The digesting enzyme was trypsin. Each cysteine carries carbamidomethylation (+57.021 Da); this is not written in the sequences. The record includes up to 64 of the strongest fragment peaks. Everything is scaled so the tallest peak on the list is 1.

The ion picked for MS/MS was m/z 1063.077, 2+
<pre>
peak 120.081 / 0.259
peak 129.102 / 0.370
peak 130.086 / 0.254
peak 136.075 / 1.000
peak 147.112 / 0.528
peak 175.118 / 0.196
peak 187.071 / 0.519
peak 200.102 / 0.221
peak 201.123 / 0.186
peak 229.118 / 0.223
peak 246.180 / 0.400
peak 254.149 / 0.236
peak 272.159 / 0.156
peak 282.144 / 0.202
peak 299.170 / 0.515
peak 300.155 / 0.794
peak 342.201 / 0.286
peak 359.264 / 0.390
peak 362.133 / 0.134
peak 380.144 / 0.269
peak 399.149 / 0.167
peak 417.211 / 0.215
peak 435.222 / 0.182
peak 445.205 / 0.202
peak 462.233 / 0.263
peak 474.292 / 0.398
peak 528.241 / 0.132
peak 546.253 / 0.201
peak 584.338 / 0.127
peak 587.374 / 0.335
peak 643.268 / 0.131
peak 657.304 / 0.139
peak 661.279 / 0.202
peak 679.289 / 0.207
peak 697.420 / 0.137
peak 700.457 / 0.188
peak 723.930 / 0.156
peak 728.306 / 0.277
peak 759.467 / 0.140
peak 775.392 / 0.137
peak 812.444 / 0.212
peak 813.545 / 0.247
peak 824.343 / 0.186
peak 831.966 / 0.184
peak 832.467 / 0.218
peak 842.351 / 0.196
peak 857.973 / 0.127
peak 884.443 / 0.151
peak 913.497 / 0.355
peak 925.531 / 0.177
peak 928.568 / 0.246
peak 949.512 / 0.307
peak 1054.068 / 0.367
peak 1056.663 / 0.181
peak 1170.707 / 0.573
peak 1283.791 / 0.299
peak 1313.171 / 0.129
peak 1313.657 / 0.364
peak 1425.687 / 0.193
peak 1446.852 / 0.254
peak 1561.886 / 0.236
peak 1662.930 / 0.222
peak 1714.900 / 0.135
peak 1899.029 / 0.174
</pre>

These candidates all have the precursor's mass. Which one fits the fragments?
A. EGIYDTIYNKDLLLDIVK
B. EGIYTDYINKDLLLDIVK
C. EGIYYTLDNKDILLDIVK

EGIYTDYINKDLLLDIVK, listed as B. b and y ions matched to peaks: 19 for A, 22 for B and 16 for C.

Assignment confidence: 0.99
Peak assignments: 129.10 is y1-H2O | 130.09 is y1-NH3 | 136.08 is Imm-Y | 147.11 is y1 | 187.07 is b2 | 201.12 is internal-DL-CO | 229.12 is internal-DL | 246.18 is y2 | 272.16 is a3 | 282.14 is b3-H2O | 300.16 is b3 | 342.20 is internal-DLL | 359.26 is y3 | 362.13 is internal-YTD-H2O | 380.14 is internal-YTD | 435.22 is internal-GIYT | 445.21 is b4-H2O | 474.29 is y4 | 546.25 is b5-H2O | 587.37 is y5 | 661.28 is b6-H2O | 679.29 is b6 | 700.46 is y6 | 723.93 is y12++ | 813.55 is y7 | 824.34 is b7-H2O | 831.97 is y14++ | 832.47 is y14++ iso1 | 842.35 is b7 | 913.50 is y15++ | 928.57 is y8 | 1054.07 is prec-H2O++ | 1056.66 is y9 | 1170.71 is y10 | 1283.79 is y11 | 1425.69 is b12 | 1446.85 is y12 | 1561.89 is y13 | 1662.93 is y14